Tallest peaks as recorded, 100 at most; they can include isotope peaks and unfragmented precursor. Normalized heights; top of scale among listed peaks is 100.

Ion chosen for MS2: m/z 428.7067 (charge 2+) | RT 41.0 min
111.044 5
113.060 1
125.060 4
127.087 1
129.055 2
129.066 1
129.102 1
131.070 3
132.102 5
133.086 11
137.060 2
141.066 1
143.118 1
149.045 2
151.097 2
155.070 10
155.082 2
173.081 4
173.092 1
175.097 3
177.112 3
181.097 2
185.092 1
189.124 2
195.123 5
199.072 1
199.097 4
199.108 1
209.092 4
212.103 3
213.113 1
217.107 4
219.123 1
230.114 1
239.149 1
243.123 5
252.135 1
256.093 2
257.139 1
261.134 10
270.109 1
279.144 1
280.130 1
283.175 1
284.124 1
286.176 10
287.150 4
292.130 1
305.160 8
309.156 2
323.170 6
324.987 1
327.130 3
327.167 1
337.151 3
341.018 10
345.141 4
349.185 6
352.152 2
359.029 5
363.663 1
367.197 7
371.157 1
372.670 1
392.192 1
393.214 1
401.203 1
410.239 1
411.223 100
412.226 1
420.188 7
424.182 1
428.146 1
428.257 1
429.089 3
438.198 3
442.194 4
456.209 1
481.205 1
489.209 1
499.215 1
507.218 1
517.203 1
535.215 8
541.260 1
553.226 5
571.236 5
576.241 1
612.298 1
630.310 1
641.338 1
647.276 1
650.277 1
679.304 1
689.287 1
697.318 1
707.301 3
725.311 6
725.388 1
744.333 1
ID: EPAGTDPGL (90%)
Precursor mass error: +1.7 ppm | Bonds covered: 5 of 8 | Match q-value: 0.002 | Protein's organism: Homo sapiens
Identified fragments: y1 +L = 132.102 | y2 +G = 189.124 | y3 +P = 286.176 | y4 +D = 401.203 | y7 +AGT = 630.310 | b5 = 456.209 | b6 +D = 571.236 | b8 +PG = 725.311 | y6-H2O = 541.260 | y7-H2O = 612.298 | b2-H2O = 209.092 | b3-H2O = 280.130 | b4-H2O = 337.151 | b5-H2O = 438.198 | b6-H2O = 553.226 | b7-H2O = 650.277 | b8-H2O = 707.301 | a2 = 199.108 | a8 = 697.318

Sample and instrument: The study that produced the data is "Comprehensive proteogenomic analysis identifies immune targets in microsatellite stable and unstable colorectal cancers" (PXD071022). The sample originates from Homo sapiens. Which protease was used? None; the peptides were measured undigested. Instrument of acquisition: Orbitrap Ascend.